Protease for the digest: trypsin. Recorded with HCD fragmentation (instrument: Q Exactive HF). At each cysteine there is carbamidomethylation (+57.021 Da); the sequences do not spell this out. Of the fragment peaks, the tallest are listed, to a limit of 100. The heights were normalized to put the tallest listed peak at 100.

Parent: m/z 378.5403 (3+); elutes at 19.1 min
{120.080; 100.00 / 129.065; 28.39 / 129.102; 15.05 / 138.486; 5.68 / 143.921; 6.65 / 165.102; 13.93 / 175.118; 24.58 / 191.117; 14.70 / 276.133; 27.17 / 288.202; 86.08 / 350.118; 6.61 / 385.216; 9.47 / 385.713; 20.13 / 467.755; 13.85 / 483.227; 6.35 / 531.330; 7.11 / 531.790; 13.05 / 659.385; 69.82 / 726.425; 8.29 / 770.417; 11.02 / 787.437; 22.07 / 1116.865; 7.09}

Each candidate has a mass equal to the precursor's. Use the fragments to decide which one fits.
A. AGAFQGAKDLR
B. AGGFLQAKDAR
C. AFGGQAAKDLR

Answer: A

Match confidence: confident, 99%
Peak identities:
175.12 y1
288.20 y2
531.33 y4
659.39 y6
787.44 y7
467.76 y8²⁺
531.79 y10²⁺
129.07 b2
385.22 y3-H2O
770.42 y7-NH3
385.71 y7-NH3²⁺
276.13 internal FQ
120.08 Imm-F